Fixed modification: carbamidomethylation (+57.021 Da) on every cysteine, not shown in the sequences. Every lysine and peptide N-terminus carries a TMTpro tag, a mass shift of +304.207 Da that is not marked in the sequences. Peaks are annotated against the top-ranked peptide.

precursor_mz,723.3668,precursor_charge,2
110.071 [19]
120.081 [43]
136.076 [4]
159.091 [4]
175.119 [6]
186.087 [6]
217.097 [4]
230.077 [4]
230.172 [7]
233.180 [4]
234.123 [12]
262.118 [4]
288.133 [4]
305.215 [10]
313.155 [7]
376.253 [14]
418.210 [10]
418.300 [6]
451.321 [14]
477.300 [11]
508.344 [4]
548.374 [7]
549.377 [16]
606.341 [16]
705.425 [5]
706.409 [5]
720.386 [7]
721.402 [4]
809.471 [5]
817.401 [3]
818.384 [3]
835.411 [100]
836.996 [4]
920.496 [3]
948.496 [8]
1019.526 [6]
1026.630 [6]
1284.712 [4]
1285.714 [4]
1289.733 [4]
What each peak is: Imm-F (120.081); internal AN (186.087); internal ND (230.077); internal NF-28 (234.123); internal NF (262.118); intact tag (305.215); y2 (313.155); b1 (376.253); b2 (477.300); b3 (606.341); b4 (720.386); b5-18 (817.401); b5-17 (818.384); b5 (835.411); a6 (920.496); b6 (948.496); b7 (1019.526)
Best candidate: ATENDIANFF
Confidence: 0.99
Formula: C59[13C]7H97N13[15N]2O21 | Calculated monoisotopic mass: 1444.7159 Da | Matched intensity: 63% | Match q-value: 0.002 | Peptide ends: one end was not made by the enzyme | Order not fixed by the main ion series: none

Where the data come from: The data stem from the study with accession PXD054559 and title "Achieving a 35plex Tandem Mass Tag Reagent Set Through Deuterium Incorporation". Material from Homo sapiens was analysed. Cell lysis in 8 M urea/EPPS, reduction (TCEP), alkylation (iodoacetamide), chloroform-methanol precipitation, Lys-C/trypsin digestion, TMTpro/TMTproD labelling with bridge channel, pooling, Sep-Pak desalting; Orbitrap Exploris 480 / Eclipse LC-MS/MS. Sample conditions: material: cells. The proteins underwent trypsin digestion. MS2 fragmentation method: HCD.